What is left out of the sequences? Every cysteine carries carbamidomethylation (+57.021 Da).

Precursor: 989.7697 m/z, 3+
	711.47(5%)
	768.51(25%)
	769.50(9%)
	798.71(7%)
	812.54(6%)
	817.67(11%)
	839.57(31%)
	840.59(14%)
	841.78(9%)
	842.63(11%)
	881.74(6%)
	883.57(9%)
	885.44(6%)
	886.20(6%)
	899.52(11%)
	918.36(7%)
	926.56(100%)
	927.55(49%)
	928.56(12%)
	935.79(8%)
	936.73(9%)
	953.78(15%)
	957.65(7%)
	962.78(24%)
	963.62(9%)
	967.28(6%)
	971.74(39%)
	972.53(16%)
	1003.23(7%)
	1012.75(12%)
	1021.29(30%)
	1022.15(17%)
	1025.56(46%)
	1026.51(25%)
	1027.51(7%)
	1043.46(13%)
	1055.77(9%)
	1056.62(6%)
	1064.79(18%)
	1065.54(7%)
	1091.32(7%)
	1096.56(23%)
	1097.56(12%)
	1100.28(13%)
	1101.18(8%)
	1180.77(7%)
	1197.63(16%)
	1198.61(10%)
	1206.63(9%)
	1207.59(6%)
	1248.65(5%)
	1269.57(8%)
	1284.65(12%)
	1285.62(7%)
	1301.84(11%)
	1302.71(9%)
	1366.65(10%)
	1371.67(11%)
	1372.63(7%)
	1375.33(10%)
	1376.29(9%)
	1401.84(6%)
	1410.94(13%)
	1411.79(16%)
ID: GVDPTKDVACYCTQSSTAVSACNEFAK selected as M+1
How sure: 85%
Elemental formula: C122H192N34O46S3; Share of listed intensity explained: 69%; Protein match: Rhodanese domain-containing protein (CHLRE_01g028950v5, A0A2K3E6L6); Organism: Chlamydomonas reinhardtii; Precursor neutral mass: 2966.287 Da (M+1 peak); Order not fixed by the main ion series: G1-V8, T13-Q14, C22-E24
Marked peaks: 926.56 -> y8+ | 927.55 -> y8+ iso1 | 1025.56 -> y9+ | 971.74 -> b18++ | 839.57 -> y7+ | 1021.29 -> b19++ | 768.51 -> y6+ | 1026.51 -> y9+ iso1 | 962.78 -> y17++ or b18-H2O++ | 1096.56 -> y10+ | 1064.79 -> b20++ | 1197.63 -> y11+ | 840.59 -> y7+ iso1 | 1410.94 -> b26++ | 1043.46 -> b10+ | 1100.28 -> b21++ | 1097.56 -> y10+ iso1 | 1284.65 -> y12+ | 1301.84 -> b24++ | 1371.67 -> y13+ | 1198.61 -> y11+ iso1 | 1375.33 -> b25++ | 1366.65 -> b12+ | 1206.63 -> b11+ | 883.57 -> b9+ | 769.50 -> y6+ iso1 | 1055.77 -> b20-H2O++ | 1285.62 -> y12+ iso1 | 1372.63 -> y13+ iso1 | 798.71 -> b14++ | 1207.59 -> b11+ iso1 | 812.54 -> b8+ | 885.44 -> b16++

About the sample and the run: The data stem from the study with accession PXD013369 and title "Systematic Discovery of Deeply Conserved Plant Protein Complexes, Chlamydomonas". Sample organism: Chlamydomonas reinhardtii. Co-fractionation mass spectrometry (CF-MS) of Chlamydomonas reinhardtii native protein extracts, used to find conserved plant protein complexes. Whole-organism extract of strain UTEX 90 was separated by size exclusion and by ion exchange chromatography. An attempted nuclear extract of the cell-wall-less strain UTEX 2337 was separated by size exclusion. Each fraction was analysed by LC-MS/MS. Recorded for this sample: run type: fraction series; material: whole cells; fraction: 50. Enzymatic digestion was performed using trypsin. Fragmentation | CID. Fragment m/z values are accurate only to about 0.5.